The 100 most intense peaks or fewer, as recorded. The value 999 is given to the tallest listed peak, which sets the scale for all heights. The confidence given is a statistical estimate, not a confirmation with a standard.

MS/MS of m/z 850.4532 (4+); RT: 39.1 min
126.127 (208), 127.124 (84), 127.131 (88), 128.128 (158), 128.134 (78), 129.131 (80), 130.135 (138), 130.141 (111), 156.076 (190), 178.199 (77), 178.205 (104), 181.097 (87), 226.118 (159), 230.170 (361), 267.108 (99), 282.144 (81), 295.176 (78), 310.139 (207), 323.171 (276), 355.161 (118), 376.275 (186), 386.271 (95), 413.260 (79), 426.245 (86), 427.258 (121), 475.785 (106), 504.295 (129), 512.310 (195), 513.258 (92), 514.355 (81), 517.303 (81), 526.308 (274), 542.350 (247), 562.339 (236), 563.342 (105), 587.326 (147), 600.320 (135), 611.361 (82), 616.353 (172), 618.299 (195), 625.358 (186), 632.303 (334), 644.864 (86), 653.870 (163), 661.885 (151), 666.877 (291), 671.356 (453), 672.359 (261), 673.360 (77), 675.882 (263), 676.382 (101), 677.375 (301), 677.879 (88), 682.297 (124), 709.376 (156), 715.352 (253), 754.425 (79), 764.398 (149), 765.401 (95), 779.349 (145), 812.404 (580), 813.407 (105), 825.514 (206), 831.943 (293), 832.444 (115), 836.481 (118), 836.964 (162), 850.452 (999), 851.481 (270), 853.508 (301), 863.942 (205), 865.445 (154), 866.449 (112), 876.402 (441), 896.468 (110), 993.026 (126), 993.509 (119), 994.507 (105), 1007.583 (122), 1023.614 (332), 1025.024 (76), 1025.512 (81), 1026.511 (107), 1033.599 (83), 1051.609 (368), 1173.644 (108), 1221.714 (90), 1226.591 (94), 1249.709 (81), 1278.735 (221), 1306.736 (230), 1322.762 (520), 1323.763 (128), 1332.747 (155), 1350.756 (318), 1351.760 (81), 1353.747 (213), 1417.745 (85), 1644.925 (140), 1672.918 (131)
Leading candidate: [TMT6plex]-RPTTPAPTPTTPPQPPDPSK[TMT6plex]PPPGPM[Oxidation]QH (90%)
Molecular formula: C146[13C]8H242N38[15N]2O44S | Precursor mass error: -0.6 ppm | Share of listed intensity explained: 70% | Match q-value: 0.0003 | Protein match: E3 ubiquitin-protein ligase PPP1R11 (Ppp1r11, A5A4Y9) | Location: 104-131 | Measured neutral mass: 3397.784 Da
Peaks accounted for:
* 156.076 = y1
* 682.297 = y6
* 779.349 = y7
* 876.402 = y8
* 1417.745 = y11
* 709.376 = y11(2+)
* 863.942 = y14(2+)
* 1025.024 = y17(2+)
* 386.271 = b1
* 853.508 = b6
* 427.258 = b6(2+)
* 475.785 = b7(2+)
* 1051.609 = b8
* 526.308 = b8(2+)
* 1249.709 = b10
* 625.358 = b10(2+)
* 1350.756 = b11
* 675.882 = b11(2+)
* 1672.918 = b14
* 836.964 = b14(2+)
* 267.108 = y2-NH3
* 618.299 = y6-CH4SO
* 715.352 = y7-CH4SO
* 812.404 = y8-CH4SO
* 1353.747 = y11-CH4SO
* 677.375 = y11-CH4SO(2+)
* 831.943 = y14-CH4SO(2+)
* 993.026 = y17-CH4SO(2+)
* 836.481 = b6-NH3
* 1033.599 = b8-H2O
* 517.303 = b8-H2O(2+)
* 616.353 = b10-H2O(2+)
* 1332.747 = b11-H2O
* 666.877 = b11-H2O(2+)
* 825.514 = a6
* 1023.614 = a8
* 1221.714 = a10
* 1322.762 = a11
* 1644.925 = a14
* 850.452 = precursor(4+)
* 310.139 = PPD internal
* 323.171 = PPQ internal
* 542.350 = PSK[TMT6plex] internal
* 632.303 = PPQPPD internal
* 754.425 = PDPSK[TMT6plex] internal
* 851.481 = PPDPSK[TMT6plex] internal
* 230.170 = tag ion
* 126.127 = reporter
* 127.124 = reporter
* 127.131 = reporter
* 128.128 = reporter
* 128.134 = reporter
* 129.131 = reporter
* 130.135 = reporter
* 130.141 = reporter
* 676.382 = b11(2+)+i
* 677.879 = y11-CH4SO(2+)+i
* 813.407 = y8-CH4SO+i
* 832.444 = y14-CH4SO(2+)+i
* 1323.763 = a11+i
* 1351.760 = b11+i

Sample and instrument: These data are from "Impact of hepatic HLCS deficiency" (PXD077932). Biological source: Mus musculus. Proteins were proteolysed with trypsin. The mass spectrometer used was Orbitrap Fusion Lumos, with HCD as the fragmentation method.